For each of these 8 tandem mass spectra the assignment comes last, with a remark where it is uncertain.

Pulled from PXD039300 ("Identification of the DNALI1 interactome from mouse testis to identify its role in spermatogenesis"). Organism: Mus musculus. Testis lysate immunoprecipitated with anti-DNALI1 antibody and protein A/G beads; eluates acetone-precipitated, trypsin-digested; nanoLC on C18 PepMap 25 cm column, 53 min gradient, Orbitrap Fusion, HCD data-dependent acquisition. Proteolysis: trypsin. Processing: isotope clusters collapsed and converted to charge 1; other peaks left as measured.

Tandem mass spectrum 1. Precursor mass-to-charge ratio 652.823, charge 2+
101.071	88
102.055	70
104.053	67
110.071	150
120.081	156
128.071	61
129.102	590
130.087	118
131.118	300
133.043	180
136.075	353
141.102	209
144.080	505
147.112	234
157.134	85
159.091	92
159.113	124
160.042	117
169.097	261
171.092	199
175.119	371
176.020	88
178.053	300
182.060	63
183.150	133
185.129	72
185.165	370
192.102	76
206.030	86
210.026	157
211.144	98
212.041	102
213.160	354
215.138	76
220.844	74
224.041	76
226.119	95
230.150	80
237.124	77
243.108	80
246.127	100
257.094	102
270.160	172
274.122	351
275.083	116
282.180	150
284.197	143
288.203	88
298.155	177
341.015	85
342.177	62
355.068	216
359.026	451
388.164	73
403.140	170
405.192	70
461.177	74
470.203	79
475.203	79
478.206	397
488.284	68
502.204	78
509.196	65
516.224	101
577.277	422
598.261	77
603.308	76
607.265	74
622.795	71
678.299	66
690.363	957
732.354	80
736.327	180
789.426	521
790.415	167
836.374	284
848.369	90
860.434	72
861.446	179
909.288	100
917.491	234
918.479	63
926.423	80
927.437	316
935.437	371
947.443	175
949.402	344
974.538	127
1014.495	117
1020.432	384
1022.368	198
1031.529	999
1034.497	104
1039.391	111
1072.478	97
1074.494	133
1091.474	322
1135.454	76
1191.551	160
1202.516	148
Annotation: y1 +R 175.119 | y3 +C(cam)E(me) 478.206 | y4 +V 577.277 | y5 +L 690.363 | y6 +V 789.426 | y7 +Q 917.491 | y8 +N 1031.529 | y9 +C(cam) 1191.551 | b2 +IC(cam) 274.122 | b3 +N 388.164 | b4 +Q 516.224 | y3-17 461.177 | y8-17 1014.495 | b5-17 598.261 | a2 246.127 | internal NQV 342.177 | internal C(cam)NQ 403.140 | internal C(cam)NQV 502.204 | imm. Q 101.071 | imm. C(cam) 133.043
Rank 1: IC(cam)NQVLVC(cam)E(me)R
ID confidence: fairly high
Other candidates: none
PTMs: carbamidomethylation on C2, carbamidomethylation on C8 and methylation on E9
Theoretical neutral mass: 1303.6377 Da
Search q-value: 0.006
Source protein: Succinate--CoA ligase [ADP-forming] subunit beta, mitochondrial (Sucla2, Q9Z2I9)
Position in protein: 151-160

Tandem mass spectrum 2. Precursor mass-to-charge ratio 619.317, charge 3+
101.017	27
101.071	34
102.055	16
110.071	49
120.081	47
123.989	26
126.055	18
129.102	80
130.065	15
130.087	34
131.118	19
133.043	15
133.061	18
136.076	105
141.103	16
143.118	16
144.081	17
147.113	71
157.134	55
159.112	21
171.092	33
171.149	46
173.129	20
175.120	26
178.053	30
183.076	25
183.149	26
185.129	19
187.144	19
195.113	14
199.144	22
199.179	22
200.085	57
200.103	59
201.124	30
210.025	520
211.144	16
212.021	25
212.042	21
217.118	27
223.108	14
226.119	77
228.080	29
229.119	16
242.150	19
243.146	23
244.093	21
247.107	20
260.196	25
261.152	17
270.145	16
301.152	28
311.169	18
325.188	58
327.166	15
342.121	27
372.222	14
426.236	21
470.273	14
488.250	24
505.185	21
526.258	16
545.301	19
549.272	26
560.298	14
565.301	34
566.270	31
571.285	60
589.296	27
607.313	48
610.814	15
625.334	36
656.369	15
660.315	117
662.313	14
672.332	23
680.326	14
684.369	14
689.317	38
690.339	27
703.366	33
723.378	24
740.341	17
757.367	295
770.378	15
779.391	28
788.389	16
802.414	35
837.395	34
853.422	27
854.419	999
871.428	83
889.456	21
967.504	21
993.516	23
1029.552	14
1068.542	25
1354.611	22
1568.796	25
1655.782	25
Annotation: y5 660.315 | y6 +P 757.367 | y7 +P 854.419 | y8 +I 967.504 | y9 +T 1068.542 | b2 +AQ 200.103 | b3 +T 301.152 | b5 +PQ 526.258 | b6 +V 625.334 | b7 +Y 788.389 | b8 +T 889.456 | y6-17 740.341 | y7-17 837.395 | b2-17 183.076 | b6-18 607.313 | b7-18 770.378 | b8-18 871.428 | internal IP-28 183.149 | internal PP 195.113 | internal IP 211.144 | internal PQ 226.119 | internal PQV 325.188 | internal QTP 327.166 | internal TPQV 426.236 | internal PQVY 488.250 | internal PQVYT 589.296 | imm. Q 101.071 | imm. E 102.055 | imm. Y 136.076
Rank 1: AQTPQVYTIPPPREQM
ID confidence: high
Other candidates: none
PTMs: none
Theoretical neutral mass: 1854.9298 Da
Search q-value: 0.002
Cleavage: one end was not made by the enzyme

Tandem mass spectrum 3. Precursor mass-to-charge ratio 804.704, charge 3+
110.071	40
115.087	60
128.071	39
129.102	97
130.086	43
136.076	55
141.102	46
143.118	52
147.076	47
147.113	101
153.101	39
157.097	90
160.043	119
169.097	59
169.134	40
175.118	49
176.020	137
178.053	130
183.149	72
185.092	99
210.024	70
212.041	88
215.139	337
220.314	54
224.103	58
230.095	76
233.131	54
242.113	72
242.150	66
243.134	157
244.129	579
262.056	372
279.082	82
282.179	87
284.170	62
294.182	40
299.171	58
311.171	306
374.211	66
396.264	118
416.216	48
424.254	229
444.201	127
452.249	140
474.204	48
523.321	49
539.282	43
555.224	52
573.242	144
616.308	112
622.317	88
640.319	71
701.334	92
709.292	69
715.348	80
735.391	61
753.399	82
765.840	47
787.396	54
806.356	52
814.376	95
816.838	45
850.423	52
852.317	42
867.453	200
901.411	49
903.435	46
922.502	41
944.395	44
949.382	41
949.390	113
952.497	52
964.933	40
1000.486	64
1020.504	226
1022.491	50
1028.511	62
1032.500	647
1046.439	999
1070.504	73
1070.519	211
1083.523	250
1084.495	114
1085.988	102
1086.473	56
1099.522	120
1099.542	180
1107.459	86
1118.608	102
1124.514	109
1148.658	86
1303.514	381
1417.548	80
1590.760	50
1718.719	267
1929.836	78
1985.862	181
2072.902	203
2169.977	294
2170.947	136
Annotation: y1 +K 147.113 | y2 +H 284.170 | y3 +C(cam) 444.201 | y4 +E 573.242 | y5 +K 701.334 | y6 +C(triox) 852.317 | y7 +P 949.390 | y8 +P 1046.439 | y10 +PC(cam) 1303.514 | y11 +N 1417.548 | y11^2+ 709.292 | y12^2+ +I 765.840 | y14 +ST 1718.719 | y16^2+ +PI 964.933 | y17 +G 1985.862 | y18 +S 2072.902 | y19 +P 2169.977 | b2 +LE 243.134 | y1-18 129.102 | y1-17 130.086 | y4-18 555.224 | b20-18^2+ 1124.514 | a2 215.139 | internal PSG-18 224.103 | internal PSG 242.113 | internal PSGPI 452.249 | internal PSGPIS 539.282 | imm. H 110.071
Rank 1: LEPSGPISTINPC(cam)PPC(triox)KEC(cam)HK
ID confidence: fairly high
Other candidates: none
PTMs: carbamidomethylation on C13, trioxidation on C16 and carbamidomethylation on C19
Theoretical neutral mass: 2411.0920 Da

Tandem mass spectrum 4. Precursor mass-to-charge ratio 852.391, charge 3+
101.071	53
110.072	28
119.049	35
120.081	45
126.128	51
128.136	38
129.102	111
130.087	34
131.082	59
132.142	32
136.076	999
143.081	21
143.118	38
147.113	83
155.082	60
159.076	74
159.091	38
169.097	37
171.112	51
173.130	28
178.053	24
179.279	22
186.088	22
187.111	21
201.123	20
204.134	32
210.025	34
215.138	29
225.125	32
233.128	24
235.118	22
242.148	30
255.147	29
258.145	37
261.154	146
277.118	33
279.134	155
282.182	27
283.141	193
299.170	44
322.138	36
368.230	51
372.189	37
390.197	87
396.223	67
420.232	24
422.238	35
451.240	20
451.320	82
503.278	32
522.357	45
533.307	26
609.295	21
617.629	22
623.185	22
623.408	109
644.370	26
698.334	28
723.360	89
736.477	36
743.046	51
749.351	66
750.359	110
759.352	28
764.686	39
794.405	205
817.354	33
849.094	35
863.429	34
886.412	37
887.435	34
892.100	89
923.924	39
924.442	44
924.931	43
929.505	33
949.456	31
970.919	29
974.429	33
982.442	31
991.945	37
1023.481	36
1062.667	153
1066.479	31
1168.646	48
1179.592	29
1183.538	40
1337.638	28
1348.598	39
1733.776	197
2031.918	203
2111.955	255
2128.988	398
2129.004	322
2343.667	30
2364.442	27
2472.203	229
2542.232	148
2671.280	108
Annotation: y1 +K 147.113 | y2 +G 204.134 | y3 +G 261.154 | y3^2+ 131.082 | y4 +E 390.197 | y5 +L 503.278 | y7 +GY 723.360 | y8 +A 794.405 | y17^2+ 924.931 | y1-18 129.102 | y1-17 130.087 | y2-17 187.111 | y4-18 372.189 | internal PGQ 283.141 | internal GQI 299.170 | internal SAY 322.138 | internal PGQI 396.223 | imm. Q 101.071 | imm. F 120.081 | imm. Y 136.076
Rank 1: C(cam)KSAYPGQITSNM(ox)FC(cam)AGYLEGGK
ID confidence: low
Other candidates: C(cam)KSAYP(ox)GQITSNMFC(cam)AGYLEGGK - very low

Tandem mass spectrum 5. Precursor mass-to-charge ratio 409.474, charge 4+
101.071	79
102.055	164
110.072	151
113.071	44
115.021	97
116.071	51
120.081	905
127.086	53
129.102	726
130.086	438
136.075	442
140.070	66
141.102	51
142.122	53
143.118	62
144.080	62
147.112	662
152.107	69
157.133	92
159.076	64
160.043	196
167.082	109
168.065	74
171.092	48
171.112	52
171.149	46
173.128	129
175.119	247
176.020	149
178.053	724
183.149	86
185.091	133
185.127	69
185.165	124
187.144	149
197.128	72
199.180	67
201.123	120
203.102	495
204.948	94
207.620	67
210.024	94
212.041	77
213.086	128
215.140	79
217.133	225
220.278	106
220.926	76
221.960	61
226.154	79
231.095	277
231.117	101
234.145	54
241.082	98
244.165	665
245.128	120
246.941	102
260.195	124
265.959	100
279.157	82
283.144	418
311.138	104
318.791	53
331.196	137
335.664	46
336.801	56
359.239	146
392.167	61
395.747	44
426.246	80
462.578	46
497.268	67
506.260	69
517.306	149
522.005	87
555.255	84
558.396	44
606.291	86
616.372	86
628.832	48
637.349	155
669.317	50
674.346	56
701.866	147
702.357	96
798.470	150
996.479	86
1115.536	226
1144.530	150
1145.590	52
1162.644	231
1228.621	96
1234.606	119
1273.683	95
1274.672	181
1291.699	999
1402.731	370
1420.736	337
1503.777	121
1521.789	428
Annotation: y1 +K 147.112 | y2 +L 260.195 | y6^2+ 395.747 | y8^2+ +KN(deam) 517.306 | y9 +E 1162.644 | y10 +E 1291.699 | y11 +E 1420.736 | y12 +T 1521.789 | b2 +LT 215.140 | b10 1228.621 | y1-18 129.102 | y1-17 130.086 | y10-18 1273.683 | y10-17 1274.672 | y10-18^2+ 637.349 | y11-18 1402.731 | y11-18^2+ 701.866 | y11-17^2+ 702.357 | y12-18 1503.777 | b2-18 197.128 | b10-17^2+ 606.291 | a2 187.144 | imm. E 102.055 | imm. F 120.081
Rank 1: LTEEEKN(deam)RLNFLK
ID confidence: fairly high
Other candidates: LTEEEKNRLN(deam)FLK - very low
PTMs: deamidation on N7
Theoretical neutral mass: 1633.8675 Da
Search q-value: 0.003
Source protein: Alpha-S2-casein (CSN1S2, P02663)
Position in protein: 168-180

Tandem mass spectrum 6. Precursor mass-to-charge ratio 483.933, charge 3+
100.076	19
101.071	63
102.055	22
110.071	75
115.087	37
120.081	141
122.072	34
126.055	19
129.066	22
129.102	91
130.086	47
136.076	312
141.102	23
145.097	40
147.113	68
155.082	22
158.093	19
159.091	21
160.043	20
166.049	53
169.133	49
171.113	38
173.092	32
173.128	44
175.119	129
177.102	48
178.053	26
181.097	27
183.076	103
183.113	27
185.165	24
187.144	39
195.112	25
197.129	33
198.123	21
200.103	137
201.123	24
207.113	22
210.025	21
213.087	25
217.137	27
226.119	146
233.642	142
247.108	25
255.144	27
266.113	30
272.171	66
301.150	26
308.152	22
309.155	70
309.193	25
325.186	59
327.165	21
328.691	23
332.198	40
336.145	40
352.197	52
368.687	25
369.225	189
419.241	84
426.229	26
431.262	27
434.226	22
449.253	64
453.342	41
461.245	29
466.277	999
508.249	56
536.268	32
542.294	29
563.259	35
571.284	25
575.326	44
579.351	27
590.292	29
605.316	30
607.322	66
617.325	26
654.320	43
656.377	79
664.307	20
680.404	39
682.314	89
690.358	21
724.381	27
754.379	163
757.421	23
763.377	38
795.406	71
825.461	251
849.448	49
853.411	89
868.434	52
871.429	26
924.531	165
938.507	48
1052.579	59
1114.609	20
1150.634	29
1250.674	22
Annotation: y1 +R 175.119 | y2 +P 272.171 | y3 +P 369.225 | y4 +P 466.277 | y4^2+ 233.642 | y7 +YT(-h2o)I 825.461 | y8 +V 924.531 | y9 +Q 1052.579 | y10^2+ +P 575.326 | b2 +AQ 200.103 | b3 +T 301.150 | b8 871.429 | y1-17 158.093 | y2-17 255.144 | y3-17 352.197 | y4-17 449.253 | b2-17 183.076 | b5-18 508.249 | b6-18 607.322 | b8-18 853.411 | internal T(-h2o)I-28 169.133 | internal PP 195.112 | internal T(-h2o)I 197.129 | internal PQ-28 198.123 | internal PQ 226.119 | internal YT(-h2o) 247.108 | internal QTP-18 309.155 | internal PQV 325.186 | internal QTP 327.165 | internal PQVYT(-h2o) 571.284 | imm. Q 101.071 | imm. Y 136.076
Rank 1: AQTPQVYT(-h2o)IPPPR
ID confidence: medium
Other candidates: none

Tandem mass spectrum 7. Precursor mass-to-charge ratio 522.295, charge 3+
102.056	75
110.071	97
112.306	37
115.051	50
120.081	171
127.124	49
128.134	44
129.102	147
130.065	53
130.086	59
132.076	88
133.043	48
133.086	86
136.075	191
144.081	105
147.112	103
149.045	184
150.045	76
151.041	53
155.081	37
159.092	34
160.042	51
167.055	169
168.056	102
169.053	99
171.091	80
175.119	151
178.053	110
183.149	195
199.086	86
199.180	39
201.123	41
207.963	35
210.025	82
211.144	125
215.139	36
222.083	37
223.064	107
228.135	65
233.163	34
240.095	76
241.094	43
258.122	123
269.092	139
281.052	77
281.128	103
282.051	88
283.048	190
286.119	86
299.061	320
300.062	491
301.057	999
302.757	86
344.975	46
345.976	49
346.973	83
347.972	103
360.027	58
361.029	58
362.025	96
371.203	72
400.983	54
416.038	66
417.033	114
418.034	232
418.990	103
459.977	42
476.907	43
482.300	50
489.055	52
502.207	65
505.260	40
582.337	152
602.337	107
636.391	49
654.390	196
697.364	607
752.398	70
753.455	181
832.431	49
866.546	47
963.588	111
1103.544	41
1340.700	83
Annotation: y1 +K 147.112 | y3 +HS 371.203 | y6 +GLL 654.390 | y7 +V 753.455 | y8 +L 866.546 | y9 +P 963.588 | y9^2+ 482.300 | b5 502.207 | y1-18 129.102 | y1-17 130.086 | imm. H 110.071 | imm. C(cam) 133.043
Rank 1: NC(cam)GGLVPLVGLLHSK selected as M+1
ID confidence: fairly high
Other candidates: none
PTMs: carbamidomethylation on C2
Theoretical neutral mass: 1562.8603 Da
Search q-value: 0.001
Source protein: Armadillo repeat-containing protein 3 (Armc3, A2AU72)
Position in protein: 478-492

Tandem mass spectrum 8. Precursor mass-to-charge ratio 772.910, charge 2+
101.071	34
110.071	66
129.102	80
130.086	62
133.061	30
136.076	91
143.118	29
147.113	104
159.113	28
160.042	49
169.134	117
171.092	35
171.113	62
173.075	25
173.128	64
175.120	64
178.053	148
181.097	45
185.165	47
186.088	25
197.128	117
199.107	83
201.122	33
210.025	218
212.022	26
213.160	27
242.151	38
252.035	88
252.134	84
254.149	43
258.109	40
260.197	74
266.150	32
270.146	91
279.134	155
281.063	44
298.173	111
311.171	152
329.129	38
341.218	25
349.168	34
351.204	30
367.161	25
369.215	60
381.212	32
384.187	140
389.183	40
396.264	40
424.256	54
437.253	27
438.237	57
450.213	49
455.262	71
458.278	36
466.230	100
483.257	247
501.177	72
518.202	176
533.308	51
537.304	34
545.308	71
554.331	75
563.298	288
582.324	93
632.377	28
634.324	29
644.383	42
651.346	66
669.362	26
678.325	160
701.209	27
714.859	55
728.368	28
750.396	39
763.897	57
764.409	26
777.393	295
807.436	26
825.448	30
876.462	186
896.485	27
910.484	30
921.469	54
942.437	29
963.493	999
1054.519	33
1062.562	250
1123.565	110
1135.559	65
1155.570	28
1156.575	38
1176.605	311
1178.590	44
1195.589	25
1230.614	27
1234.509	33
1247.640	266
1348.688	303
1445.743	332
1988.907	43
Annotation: y1 +R 175.120 | y7 876.462 | y8 +S 963.493 | y9 +V 1062.562 | y10 +N 1176.605 | y11 +A 1247.640 | y12 +T 1348.688 | y13 +P 1445.743 | b2 +VP 197.128 | b3 +T 298.173 | b4 +A 369.215 | b5 +N 483.257 | b6 +V 582.324 | b7 +S 669.362 | y11-17 1230.614 | y13-17^2+ 714.859 | b4-18 351.204 | b5-17 466.230 | b7-18 651.346 | a2 169.134 | a4 341.218 | a5 455.262 | a6 554.331 | parent-18^2+ 763.897 | internal PT-28 171.113 | internal SI-28 173.128 | internal PT-18 181.097 | internal IV-28 185.165 | internal AN 186.088 | internal PT 199.107 | internal SI 201.122 | internal IV 213.160 | internal PTA-18 252.134 | internal PTA 270.146 | internal PTAN 384.187
Rank 1: VPTANVSIVDLTC(cam)R
ID confidence: medium
Other candidates: none